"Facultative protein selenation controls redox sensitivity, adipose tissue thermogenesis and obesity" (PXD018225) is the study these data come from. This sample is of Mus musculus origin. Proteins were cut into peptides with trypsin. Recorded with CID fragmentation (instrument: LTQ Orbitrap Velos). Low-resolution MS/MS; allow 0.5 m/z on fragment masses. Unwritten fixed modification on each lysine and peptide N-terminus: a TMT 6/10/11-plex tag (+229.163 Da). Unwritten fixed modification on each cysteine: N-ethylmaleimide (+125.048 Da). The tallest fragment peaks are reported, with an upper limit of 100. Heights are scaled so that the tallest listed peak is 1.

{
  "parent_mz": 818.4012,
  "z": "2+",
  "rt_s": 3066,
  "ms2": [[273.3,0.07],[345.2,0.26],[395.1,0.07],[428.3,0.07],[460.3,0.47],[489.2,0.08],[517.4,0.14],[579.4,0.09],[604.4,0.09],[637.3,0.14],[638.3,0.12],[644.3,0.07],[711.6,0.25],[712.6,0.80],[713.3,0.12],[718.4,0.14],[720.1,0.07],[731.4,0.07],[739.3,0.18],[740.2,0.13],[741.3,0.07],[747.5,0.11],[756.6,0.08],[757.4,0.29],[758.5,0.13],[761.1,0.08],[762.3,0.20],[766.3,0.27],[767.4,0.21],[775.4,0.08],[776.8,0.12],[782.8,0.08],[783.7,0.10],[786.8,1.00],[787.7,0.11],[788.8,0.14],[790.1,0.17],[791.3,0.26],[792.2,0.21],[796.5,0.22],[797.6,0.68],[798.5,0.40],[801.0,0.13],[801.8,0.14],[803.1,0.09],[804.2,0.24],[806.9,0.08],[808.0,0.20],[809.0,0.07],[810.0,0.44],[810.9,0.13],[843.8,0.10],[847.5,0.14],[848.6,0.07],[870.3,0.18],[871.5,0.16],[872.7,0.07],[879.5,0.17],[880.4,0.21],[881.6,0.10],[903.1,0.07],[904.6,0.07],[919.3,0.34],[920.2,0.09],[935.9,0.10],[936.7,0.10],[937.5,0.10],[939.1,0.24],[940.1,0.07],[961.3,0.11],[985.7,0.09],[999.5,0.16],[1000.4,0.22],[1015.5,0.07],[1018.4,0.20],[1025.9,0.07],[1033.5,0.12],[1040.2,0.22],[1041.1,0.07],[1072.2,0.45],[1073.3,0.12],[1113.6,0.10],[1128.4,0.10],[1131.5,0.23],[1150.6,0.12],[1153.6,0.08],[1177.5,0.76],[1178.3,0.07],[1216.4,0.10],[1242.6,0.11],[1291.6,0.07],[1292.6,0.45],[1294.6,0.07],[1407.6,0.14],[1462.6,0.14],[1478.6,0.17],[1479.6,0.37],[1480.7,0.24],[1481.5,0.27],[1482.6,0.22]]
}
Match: DYEEIGPSICR (0.90)
PTMs: only the fixed ones
Molecular formula: C68[13C]4H111N16[15N]O24S
Precursor error: +4.0 ppm
Protein match: Actin-related protein 3 (Actr3, Q99JY9)
Measured neutral mass: 1634.788 Da
Order not fixed by the main ion series: G6-P7, S8-R11
Peak assignments: 757.4 [y6]; 870.3 [y7]; 999.5 [y8]; 1128.4 [y9]; 1291.6 [y10]; 345.2 [b1]; 637.3 [b3]; 766.3 [b4]; 879.5 [b5]; 1033.5 [b7]; 739.3 [y6-H2O]; 1015.5 [b7-H2O]; 758.5 [y6 13C]